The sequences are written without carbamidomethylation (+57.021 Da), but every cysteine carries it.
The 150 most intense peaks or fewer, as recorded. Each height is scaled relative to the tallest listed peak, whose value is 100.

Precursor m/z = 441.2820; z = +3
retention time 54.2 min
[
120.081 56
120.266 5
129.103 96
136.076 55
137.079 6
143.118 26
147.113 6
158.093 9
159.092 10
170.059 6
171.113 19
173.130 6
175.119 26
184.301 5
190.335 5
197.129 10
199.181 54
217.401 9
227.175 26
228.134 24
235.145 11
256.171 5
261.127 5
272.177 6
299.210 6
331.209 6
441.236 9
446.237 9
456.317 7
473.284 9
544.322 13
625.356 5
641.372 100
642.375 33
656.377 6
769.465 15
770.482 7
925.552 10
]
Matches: {"LLAVGVKPAGLGAR": 0.99}
Theoretical neutral mass: 1320.8242 Da; Share of listed intensity explained: 44%; Backbone bonds with an ion: 7 of 13; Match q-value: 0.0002; Source protein: Aminomethyltransferase (gcvT, B4F0N9); Location: 211-224; Species: Proteus mirabilis; Observed mass: 1320.824 Da; Residues the ladder does not order: A3-V4, G5-V6, G10-A13
Peak identities:
y1-17	158.093
y1	175.119
a2	199.181
b2	227.175
int(AVG)	228.134
y5	473.284
y6	544.322
y7	641.372
y7 isotope	642.375
y8	769.465
y10	925.552

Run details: The study covers Candida albicans and Proteus mirabilis HI4320. Digested with trypsin. Instrument for these spectra: Q Exactive HF.